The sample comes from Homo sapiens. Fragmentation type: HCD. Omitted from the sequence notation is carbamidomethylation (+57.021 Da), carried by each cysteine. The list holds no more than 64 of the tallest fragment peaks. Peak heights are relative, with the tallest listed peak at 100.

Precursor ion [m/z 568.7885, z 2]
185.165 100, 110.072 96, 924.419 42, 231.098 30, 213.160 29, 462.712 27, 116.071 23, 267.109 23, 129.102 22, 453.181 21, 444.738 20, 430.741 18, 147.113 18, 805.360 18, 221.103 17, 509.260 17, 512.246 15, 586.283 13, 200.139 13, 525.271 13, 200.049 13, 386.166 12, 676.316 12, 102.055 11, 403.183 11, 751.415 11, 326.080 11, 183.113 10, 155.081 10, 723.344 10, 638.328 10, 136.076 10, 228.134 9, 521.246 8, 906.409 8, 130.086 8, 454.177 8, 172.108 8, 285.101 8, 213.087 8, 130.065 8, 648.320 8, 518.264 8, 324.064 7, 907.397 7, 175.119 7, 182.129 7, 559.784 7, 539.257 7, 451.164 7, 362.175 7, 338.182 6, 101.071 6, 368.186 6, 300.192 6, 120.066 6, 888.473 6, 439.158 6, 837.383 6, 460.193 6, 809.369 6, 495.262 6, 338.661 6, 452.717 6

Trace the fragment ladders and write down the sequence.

With m/z 568.7885 and charge 2+, the precursor has a neutral mass of 1135.562 Da.

y-ion ladder, read starting at the C-terminus, from H2O plus a proton (19.018):
y1 120.066: +101.048 = T
y3 386.166: +266.100 = a gap, perhaps E + H
y5 586.283: +200.117 = a gap, perhaps L/I + S, or T + V
y6 723.344: +137.061 = H
y7 837.383: +114.039 = N
y8 924.419: +87.036 = S
Last y ion to MH+: 212.15 = a gap, perhaps L/I + V

b-ion series, N-terminus onward, starting at 1.007 (a proton):
b2 213.160: +212.153 = a gap, perhaps L/I + V
b3 300.192: +87.032 = S
b? 638.328: +338.136 = a gap of unknown composition
b? 751.415: +113.087 = L/I
b? 888.473: +137.058 = H
Subtract the last b ion from the whole peptide (MH+, less water): 230.09 = a gap, perhaps E + T

From b 638.328, y 586.283 and the neutral mass: 87.03 = S
From b 888.473, y 120.066 and the neutral mass: 129.04 = E

Reading, N- to C-terminus: [212.153 Da]SNHSLHET (unresolved stretches are given as masses). Leu and Ile weigh the same, so both are written L.

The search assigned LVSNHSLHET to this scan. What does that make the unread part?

212.153 Da is LV, whose residues add up to 212.152.
Total: 1135.562 Da calculated, 1135.562 Da from the precursor.

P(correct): 0.99
Fragment ions: 102.055 y(1)-H2O, 110.072 Imm-H, 120.066 y(1), 185.165 a(2), 213.160 b(2), 231.098 y(2)-H2O, 267.109 internal HE, 300.192 b(3), 338.182 internal HSL, 362.175 y(6)++, 386.166 y(3), 444.738 b(8)++, 462.712 y(8)++, 509.260 b(9)++, 512.246 y(9)++, 559.784 parent-H2O++, 586.283 y(5), 638.328 b(6), 723.344 y(6), 751.415 b(7), 837.383 y(7), 888.473 b(8), 906.409 y(8)-H2O, 907.397 y(8)-NH3, 924.419 y(8)